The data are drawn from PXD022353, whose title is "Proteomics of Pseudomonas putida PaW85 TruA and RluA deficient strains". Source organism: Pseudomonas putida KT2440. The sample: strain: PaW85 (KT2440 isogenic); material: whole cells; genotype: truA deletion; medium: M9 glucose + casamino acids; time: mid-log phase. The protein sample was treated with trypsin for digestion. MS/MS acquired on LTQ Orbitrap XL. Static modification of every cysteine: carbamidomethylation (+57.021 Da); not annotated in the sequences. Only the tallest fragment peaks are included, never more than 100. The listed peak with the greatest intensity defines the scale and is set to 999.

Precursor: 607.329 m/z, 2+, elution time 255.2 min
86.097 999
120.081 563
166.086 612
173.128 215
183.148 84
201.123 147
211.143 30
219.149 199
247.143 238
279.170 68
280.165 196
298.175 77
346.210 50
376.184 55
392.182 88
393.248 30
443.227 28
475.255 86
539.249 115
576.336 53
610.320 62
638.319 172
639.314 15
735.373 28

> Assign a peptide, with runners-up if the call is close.
VFVEYPISIF (confidence 0.99)

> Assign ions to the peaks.
86.097 is Imm-L/I, 120.081 is Imm-F, 166.086 is y1+, 173.128 is internal IS-CO, 183.148 is internal PI-CO, 201.123 is internal IS, 211.143 is internal PI, 219.149 is a2+, 247.143 is b2+, 279.170 is y2+, 280.165 is internal PIS-H2O, 298.175 is internal PIS, 346.210 is b3+, 376.184 is internal FVE, 392.182 is internal VEY, 475.255 is b4+, 539.249 is internal FVEY, 576.336 is y5+, 610.320 is a5+, 638.319 is b5+, 735.373 is b6+

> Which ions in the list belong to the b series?
b2, b3, b4, b5 and b6.

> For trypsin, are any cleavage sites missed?
It has none.

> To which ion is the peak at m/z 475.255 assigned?
m/z 475.255 is identified as b4+, representing the first 4 residues (VFVE), charge 1+.